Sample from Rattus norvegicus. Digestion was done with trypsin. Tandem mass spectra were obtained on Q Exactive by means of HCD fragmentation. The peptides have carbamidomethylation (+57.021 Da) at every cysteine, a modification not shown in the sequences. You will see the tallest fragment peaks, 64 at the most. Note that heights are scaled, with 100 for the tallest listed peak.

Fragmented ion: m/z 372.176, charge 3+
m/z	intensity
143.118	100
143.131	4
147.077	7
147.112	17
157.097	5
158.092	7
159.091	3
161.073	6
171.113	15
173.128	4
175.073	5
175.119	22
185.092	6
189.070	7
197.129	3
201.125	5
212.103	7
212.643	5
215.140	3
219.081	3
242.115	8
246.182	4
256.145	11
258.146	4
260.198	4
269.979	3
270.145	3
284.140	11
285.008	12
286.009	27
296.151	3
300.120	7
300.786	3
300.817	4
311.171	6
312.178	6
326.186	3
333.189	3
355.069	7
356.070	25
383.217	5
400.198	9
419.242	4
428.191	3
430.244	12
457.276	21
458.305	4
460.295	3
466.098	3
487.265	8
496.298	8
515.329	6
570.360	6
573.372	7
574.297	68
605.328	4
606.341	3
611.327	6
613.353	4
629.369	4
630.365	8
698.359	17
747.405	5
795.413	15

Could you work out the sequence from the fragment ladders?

From precursor m/z 372.176 and charge 3+, the neutral mass comes to 1113.506 Da.

Stepping through the y ions from the C-terminus, beginning from water plus a proton (19.018):
y1 175.119: +156.101 = R
y2 312.178: +137.059 = H
y3 383.217: +71.039 = A
y4 496.298: +113.081 = L/I
y5 611.327: +115.029 = D
y6 698.359: +87.032 = S
y7 795.413: +97.054 = P
Step from the last y ion to MH+: 319.10 = a gap, not read here

Sequence with mass gaps: <319.10>PSDLAHR. I and L are not distinguished.

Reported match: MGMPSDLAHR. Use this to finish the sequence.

The gap of 319.10 is MGM, calculated 319.102.
Its calculated mass is 1113.506 Da, and the precursor gives 1113.506.

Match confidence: high, 99%
Explained peaks:
y1-NH3 158.092
a2 161.073
y1 175.119
b2 189.070
y2 312.178
y3 383.217
y4 496.298
y5 611.327
y6 698.359
y7 795.413